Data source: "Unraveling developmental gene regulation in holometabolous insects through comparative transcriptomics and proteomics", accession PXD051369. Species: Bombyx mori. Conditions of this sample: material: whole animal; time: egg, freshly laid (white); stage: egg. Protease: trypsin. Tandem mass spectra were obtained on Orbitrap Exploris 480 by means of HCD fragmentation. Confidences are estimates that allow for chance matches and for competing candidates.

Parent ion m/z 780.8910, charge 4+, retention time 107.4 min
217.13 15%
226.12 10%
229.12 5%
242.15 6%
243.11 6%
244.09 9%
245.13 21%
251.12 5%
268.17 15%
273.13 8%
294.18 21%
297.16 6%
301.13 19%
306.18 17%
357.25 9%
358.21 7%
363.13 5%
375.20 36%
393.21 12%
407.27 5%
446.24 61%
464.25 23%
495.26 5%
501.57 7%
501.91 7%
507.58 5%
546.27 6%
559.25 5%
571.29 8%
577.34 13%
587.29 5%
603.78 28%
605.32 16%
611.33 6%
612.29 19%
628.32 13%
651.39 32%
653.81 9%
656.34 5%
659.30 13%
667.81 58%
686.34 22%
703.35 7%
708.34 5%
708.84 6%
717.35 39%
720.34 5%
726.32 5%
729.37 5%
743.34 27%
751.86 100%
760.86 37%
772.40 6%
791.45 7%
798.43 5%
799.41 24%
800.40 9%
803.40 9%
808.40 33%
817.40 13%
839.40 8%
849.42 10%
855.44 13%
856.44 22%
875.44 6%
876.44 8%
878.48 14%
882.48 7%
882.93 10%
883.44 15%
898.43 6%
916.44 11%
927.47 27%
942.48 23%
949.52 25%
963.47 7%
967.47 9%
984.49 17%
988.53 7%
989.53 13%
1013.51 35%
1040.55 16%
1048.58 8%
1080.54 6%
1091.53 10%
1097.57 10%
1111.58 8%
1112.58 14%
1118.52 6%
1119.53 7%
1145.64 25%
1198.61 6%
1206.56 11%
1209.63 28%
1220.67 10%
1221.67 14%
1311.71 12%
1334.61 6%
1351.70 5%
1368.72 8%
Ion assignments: 294.18 y2; 407.27 y3; 651.39 y5; 798.43 y6; 855.44 y7; 942.48 y8; 1013.51 y9; 1112.58 y10; 1209.63 y11; 605.32 y11(2+); 301.13 b2; 587.29 b4; 849.42 b6; 963.47 b7; 1091.53 b8; 546.27 b8(2+); 1206.56 b9; 603.78 b9(2+); 1334.61 b10; 667.81 b10(2+); 717.35 b11(2+); 760.86 b12(2+); 507.58 b12(3+); 817.40 b13(2+); 882.93 b14(2+); 703.35 b17(3+); 791.45 y7-CH4SO; 878.48 y8-CH4SO; 949.52 y9-CH4SO; 1048.58 y10-CH4SO; 1145.64 y11-CH4SO; 659.30 b10-NH3(2+); 708.34 b11-H2O(2+); 708.84 b11-NH3(2+); 751.86 b12-H2O(2+); 808.40 b13-H2O(2+); 273.13 a2; 217.13 FP-CO internal; 243.11 NQ internal; 244.09 QD internal; 245.13 FP internal; 268.17 PVA internal; 358.21 PFI internal; 363.13 ASGM[Oxidation] internal
Suggested sequence: HYTK[Carbamidomethyl]VYNQDQVSIMFPVASGM[Oxidation]PFIFK
Probability correct: 0.65
Precursor neutral mass: 3119.535 Da